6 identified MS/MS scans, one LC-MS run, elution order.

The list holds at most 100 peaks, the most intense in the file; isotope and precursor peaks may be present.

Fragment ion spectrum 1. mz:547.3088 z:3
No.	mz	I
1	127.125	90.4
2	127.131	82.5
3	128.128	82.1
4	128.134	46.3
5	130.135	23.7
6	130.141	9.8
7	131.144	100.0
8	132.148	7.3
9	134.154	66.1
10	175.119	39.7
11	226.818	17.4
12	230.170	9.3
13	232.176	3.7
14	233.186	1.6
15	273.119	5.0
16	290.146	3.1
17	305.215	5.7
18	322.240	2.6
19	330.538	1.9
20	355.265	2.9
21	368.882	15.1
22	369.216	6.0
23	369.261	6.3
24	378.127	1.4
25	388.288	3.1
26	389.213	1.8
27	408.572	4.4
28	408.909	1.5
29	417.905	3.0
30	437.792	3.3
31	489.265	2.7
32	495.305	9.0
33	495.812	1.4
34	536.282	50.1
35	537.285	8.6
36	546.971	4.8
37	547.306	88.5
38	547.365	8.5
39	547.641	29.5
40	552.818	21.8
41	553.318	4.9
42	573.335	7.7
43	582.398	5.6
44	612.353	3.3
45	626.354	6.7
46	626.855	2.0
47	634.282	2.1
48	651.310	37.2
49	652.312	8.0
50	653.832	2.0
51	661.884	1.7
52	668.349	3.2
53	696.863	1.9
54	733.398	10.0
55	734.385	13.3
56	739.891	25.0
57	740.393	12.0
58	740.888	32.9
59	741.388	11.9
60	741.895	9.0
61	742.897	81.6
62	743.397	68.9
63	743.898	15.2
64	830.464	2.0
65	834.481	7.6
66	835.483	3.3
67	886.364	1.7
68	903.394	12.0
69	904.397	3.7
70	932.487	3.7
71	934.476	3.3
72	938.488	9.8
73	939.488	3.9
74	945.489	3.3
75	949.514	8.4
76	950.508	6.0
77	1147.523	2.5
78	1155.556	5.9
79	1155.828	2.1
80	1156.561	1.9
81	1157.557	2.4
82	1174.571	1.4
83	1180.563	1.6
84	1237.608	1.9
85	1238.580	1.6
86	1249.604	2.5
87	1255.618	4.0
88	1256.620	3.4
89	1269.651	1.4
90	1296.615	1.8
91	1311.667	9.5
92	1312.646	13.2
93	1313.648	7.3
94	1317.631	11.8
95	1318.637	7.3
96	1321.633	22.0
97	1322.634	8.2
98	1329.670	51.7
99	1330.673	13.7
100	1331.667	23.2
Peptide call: [TMTpro]-K[TMTpro]HDDFVDR, very high
Neutral mass: 1638.905 Da
Peak annotations:
127.125: tag reporter
127.131: tag reporter
128.128: tag reporter
128.134: tag reporter
130.135: tag reporter
130.141: tag reporter
131.144: tag reporter
132.148: tag reporter
134.154: tag reporter
175.119: y1
273.119: y2-NH3
290.146: y2
305.215: cleaved tag
369.261: b1++
378.127: internal DDF
389.213: y3
437.792: b2++
495.305: b3++
495.812: b3++ 13C
536.282: y4
537.285: y4 13C
547.306: p+++
547.641: p+++ 13C
552.818: b4++
553.318: b4++ 13C
626.354: b5++
626.855: b5++ 13C
634.282: y5-NH3
651.310: y5
652.312: y5 13C
733.398: b7++
886.364: y7-NH3
903.394: y7
904.397: y7 13C

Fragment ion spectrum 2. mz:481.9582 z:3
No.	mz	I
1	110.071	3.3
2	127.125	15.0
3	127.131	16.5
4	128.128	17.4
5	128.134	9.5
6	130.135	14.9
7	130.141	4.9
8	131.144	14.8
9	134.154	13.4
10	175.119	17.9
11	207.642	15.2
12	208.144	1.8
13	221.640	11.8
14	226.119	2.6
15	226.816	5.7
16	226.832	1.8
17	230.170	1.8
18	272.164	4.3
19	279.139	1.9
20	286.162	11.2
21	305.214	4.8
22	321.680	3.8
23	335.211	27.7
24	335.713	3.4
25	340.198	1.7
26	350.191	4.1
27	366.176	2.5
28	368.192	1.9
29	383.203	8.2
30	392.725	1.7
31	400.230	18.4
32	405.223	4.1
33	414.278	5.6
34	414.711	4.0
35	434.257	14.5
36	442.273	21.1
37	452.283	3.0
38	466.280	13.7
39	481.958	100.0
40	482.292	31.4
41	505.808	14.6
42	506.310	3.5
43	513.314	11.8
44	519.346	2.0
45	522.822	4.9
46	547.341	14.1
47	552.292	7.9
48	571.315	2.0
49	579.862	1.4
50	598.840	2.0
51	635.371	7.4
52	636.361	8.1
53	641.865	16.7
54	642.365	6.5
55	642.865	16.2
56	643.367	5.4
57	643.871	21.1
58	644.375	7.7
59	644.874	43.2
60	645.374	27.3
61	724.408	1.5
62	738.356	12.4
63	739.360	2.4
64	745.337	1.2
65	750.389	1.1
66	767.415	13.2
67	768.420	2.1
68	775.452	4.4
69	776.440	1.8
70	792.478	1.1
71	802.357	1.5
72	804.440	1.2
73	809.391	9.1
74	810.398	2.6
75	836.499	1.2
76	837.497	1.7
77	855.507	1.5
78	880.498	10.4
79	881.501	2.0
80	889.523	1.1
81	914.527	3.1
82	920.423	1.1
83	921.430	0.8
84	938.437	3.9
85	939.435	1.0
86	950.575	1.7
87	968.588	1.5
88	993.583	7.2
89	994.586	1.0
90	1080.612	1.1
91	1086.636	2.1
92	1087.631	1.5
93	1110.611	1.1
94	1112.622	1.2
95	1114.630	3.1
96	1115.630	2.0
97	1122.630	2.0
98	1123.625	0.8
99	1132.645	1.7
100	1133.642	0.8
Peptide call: [TMTpro]-EIIDRIPQR, very high
Neutral mass: 1442.853 Da
Peak annotations:
127.125: tag reporter
127.131: tag reporter
128.128: tag reporter
128.134: tag reporter
130.135: tag reporter
130.141: tag reporter
131.144: tag reporter
134.154: tag reporter
175.119: y1
226.119: internal PQ
305.214: cleaved tag
335.211: y5++
335.713: y5++ 13C
383.203: y3-NH3
392.725: y6++
400.230: y3
434.257: b1
466.280: b5++
481.958: p+++
482.292: p+++ 13C
505.808: y8++
506.310: y8++ 13C
513.314: y4
519.346: a2
522.822: b6++
547.341: b2
635.371: b8++
767.415: y6-NH3
768.420: y6-NH3 13C
775.452: b4
880.498: y7-NH3
881.501: y7-NH3 13C
914.527: b5-NH3
993.583: y8-NH3
994.586: y8-NH3 13C

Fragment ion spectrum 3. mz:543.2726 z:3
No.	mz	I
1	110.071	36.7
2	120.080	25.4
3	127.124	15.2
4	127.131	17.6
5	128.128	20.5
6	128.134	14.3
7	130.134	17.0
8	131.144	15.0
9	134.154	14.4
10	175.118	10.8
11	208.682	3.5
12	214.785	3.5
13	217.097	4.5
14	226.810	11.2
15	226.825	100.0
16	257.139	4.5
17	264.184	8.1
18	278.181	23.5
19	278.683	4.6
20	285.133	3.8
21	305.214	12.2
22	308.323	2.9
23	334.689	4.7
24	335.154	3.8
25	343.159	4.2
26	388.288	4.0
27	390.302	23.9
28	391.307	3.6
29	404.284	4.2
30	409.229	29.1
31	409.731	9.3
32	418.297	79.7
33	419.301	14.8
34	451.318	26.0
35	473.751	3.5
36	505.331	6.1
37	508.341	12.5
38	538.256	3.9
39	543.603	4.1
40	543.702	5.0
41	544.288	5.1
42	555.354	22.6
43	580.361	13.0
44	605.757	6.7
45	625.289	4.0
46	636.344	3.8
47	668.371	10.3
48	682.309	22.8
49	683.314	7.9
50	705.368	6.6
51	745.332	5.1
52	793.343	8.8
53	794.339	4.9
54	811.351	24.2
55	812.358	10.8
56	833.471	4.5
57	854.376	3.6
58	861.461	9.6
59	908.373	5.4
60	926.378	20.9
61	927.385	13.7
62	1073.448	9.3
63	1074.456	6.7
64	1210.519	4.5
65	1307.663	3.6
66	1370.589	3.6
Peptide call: [TMTpro]-IHFDEGSSFER, very high
Neutral mass: 1626.796 Da
Peak annotations:
110.071: Imm-H
120.080: Imm-F
127.124: tag reporter
127.131: tag reporter
128.128: tag reporter
128.134: tag reporter
130.134: tag reporter
131.144: tag reporter
134.154: tag reporter
175.118: y1
257.139: internal HF-CO
278.181: b2++
278.683: b2++ 13C
285.133: internal HF
305.214: cleaved tag
390.302: a1
391.307: a1 13C
409.229: b4++
409.731: b4++ 13C
418.297: b1
419.301: b1 13C
473.751: b5++
538.256: y4
555.354: b2
605.757: y10++
625.289: y5
682.309: y6
683.314: y6 13C
793.343: y7-H2O
794.339: y7-H2O 13C
811.351: y7
812.358: y7 13C
908.373: y8-H2O
926.378: y8
927.385: y8 13C
1073.448: y9
1074.456: y9 13C
1210.519: y10

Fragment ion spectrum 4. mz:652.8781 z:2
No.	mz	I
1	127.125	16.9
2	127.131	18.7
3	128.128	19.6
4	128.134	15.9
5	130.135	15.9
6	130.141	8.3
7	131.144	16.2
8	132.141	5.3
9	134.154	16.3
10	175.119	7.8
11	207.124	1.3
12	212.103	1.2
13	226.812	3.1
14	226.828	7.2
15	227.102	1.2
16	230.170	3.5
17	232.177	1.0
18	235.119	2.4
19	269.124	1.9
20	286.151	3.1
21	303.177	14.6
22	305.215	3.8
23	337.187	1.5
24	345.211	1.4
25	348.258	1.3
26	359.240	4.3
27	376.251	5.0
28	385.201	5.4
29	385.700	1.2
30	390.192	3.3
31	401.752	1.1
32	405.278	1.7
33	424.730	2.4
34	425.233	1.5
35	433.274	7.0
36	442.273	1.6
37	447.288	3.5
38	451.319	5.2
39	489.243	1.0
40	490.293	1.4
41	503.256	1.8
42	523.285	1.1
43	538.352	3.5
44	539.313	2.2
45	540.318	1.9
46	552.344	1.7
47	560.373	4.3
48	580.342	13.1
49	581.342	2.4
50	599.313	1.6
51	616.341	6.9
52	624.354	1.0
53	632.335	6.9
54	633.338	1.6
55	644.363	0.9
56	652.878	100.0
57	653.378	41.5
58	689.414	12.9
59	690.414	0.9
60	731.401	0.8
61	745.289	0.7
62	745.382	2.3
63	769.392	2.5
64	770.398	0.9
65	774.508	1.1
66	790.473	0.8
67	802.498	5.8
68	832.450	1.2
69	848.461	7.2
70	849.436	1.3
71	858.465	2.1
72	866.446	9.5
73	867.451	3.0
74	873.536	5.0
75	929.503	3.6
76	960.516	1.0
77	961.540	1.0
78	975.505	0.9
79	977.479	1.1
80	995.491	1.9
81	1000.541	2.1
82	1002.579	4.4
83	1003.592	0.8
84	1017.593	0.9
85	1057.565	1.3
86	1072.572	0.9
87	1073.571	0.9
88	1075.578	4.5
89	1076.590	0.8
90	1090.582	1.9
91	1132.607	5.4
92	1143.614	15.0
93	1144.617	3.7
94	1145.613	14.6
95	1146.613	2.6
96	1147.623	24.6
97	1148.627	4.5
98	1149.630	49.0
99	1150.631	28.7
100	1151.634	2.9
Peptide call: [TMTpro]-AALELAEQR, very high
Neutral mass: 1303.742 Da
Peak annotations:
127.125: tag reporter
127.131: tag reporter
128.128: tag reporter
128.134: tag reporter
130.135: tag reporter
130.141: tag reporter
131.144: tag reporter
132.141: tag reporter
134.154: tag reporter
175.119: y1
286.151: y2-NH3
303.177: y2
305.215: cleaved tag
348.258: a1
376.251: b1
447.288: b2
503.256: y4
560.373: b3
599.313: y5-NH3
616.341: y5
644.363: p-NH3++
652.878: p++
653.378: p++ 13C
689.414: b4
690.414: b4 13C
745.382: y6
774.508: a5
802.498: b5
858.465: y7
873.536: b6
929.503: y8
1002.579: b7
Another precursor seems to contribute: [TMTpro]-QFPNGIEPHGTDALR, charge 3, m/z 652.68; its peaks: y3 359.240, b2 580.342, y6 632.335, y7 769.392, b5 848.461, y8 866.446, b6 961.540, y9 995.491, b7 1090.582

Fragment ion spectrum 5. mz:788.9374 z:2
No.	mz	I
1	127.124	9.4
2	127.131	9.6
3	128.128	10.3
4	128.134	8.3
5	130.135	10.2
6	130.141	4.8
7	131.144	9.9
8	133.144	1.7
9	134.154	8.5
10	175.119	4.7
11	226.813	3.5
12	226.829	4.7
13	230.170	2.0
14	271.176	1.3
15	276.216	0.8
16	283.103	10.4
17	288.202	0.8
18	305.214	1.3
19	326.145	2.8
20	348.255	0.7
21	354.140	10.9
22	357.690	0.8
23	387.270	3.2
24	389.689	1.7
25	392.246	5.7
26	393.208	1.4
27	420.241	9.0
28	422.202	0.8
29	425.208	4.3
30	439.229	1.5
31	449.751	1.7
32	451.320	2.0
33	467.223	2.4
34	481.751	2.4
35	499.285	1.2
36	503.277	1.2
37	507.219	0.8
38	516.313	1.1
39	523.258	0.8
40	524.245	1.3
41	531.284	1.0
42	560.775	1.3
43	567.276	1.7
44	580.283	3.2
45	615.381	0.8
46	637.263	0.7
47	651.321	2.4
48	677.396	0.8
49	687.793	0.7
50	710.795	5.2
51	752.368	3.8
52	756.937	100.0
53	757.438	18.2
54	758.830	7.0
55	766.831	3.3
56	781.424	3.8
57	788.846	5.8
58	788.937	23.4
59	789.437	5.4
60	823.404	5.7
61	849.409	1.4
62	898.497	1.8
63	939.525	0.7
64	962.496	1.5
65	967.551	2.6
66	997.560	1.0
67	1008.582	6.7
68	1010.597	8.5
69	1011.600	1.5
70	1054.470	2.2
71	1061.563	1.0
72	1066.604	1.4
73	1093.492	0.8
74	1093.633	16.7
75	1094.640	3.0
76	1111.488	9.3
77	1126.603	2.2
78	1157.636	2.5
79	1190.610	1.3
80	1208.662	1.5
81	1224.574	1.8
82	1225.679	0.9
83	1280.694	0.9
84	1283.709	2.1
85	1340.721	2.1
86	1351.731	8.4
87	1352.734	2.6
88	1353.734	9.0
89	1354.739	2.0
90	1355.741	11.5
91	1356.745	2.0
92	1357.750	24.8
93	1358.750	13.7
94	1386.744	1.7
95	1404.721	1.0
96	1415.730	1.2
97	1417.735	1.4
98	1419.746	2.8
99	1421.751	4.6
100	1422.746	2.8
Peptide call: [TMTpro]-DM[Oxidation]PNALVEVLR, high
Neutral mass: 1575.860 Da
Peak annotations:
127.124: tag reporter
127.131: tag reporter
128.128: tag reporter
128.134: tag reporter
130.135: tag reporter
130.141: tag reporter
131.144: tag reporter
133.144: tag reporter
134.154: tag reporter
175.119: y1
271.176: y2-NH3
288.202: y2
305.214: cleaved tag
387.270: y3
392.246: a1
420.241: b1
499.285: y4-NH3
503.277: b2-CH4SO
516.313: y4
567.276: b2
615.381: y5
756.937: p-CH4SO++
757.438: p-CH4SO++ 13C
788.937: p++
789.437: p++ 13C
849.409: b5
898.497: b6-CH4SO
962.496: b6
997.560: b7-CH4SO
1010.597: y9
1011.600: y9 13C
1061.563: b7
1093.633: y10-CH4SO
1094.640: y10-CH4SO 13C
1126.603: b8-CH4SO
1157.636: y10
1190.610: b8
1225.679: b9-CH4SO

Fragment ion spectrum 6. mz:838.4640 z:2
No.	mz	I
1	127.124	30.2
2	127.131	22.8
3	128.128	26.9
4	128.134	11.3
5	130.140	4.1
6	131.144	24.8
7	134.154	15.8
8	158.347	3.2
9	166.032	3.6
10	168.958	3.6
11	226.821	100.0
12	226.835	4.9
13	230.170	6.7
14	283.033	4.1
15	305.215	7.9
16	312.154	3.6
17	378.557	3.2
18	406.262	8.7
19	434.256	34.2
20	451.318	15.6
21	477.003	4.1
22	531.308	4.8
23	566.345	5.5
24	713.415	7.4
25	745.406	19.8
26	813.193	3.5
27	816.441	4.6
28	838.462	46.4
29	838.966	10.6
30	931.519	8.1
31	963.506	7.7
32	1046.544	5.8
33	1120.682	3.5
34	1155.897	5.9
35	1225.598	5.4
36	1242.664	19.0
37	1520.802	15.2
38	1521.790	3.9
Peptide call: [TMTpro]-EPVDAFFDK[TMTpro], very high
Neutral mass: 1674.913 Da
Peak annotations:
127.124: tag reporter
127.131: tag reporter
128.128: tag reporter
128.134: tag reporter
130.140: tag reporter
131.144: tag reporter
134.154: tag reporter
305.215: cleaved tag
312.154: internal PVD
406.262: a1
434.256: b1
451.318: y1
531.308: b2
566.345: y2
713.415: y3
745.406: b4
816.441: b5
838.462: p++
838.966: p++ 13C
931.519: y5
963.506: b6
1046.544: y6
1225.598: b8
1242.664: y8

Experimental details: The proteins were cleaved with trypsin. For these measurements the instrument was Orbitrap Fusion Lumos.